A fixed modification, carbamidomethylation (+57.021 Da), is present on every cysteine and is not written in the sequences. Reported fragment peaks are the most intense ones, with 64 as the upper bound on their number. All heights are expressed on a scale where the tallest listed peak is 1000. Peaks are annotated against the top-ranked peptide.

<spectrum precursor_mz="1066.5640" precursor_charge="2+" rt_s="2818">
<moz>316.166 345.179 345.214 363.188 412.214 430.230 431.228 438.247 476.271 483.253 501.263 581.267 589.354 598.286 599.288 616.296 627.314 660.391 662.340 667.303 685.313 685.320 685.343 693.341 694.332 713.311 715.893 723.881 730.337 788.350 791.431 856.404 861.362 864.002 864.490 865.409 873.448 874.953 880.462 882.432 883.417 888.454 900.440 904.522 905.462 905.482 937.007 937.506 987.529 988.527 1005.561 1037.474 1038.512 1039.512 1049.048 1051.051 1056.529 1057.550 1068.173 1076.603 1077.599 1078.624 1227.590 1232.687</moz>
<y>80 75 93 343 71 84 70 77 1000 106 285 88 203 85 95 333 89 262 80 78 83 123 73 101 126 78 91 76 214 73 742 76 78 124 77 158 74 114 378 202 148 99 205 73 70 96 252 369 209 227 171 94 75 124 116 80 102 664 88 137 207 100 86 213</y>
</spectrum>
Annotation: 316.17 int. IMA, 345.18 y3-H2O, 363.19 y3, 412.21 b5-H2O, 430.23 b5, 476.27 y4, 483.25 b6-H2O, 501.26 b6, 589.35 y5, 598.29 b7-H2O, 616.30 b7, 660.39 y6, 713.31 b8-NH3, 730.34 b8, 791.43 y7, 880.46 y18++, 882.43 b10-H2O, 883.42 b10-NH3, 900.44 b10, 904.52 y8, 937.01 y19++, 937.51 y19++ isotope, 987.53 y20++, 988.53 y9-NH3, 1005.56 y9, 1038.51 b12-H2O, 1039.51 b12-NH3, 1056.53 b12, 1057.55 precursor-H2O++, 1076.60 y10, 1232.69 y12
Peptide: GTTLGADNGLGVATIMAILESK
ID confidence: 99%
Mods: none
Chemical formula: C91H158N24O32S
Precursor error: -2.8 ppm
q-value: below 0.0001
Residues whose order the peaks leave open: G1-T2, G9-L10, G11-V12, E20-K22

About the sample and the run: Source organism: Flavobacterium sp. F52. Cultures harvested at mid-late growth, lysed by boiling in LDS buffer, single SDS-PAGE gel band excised, reduced/alkylated, trypsin digested; nanoLC-ESI-MS/MS on Orbitrap Fusion, 60 min gradient, 25 cm column; MaxQuant LFQ. Recorded for this sample: material: whole cells; medium: minimal A medium with glucose. Cleavage enzyme: trypsin. Acquisition instrument: Orbitrap Fusion.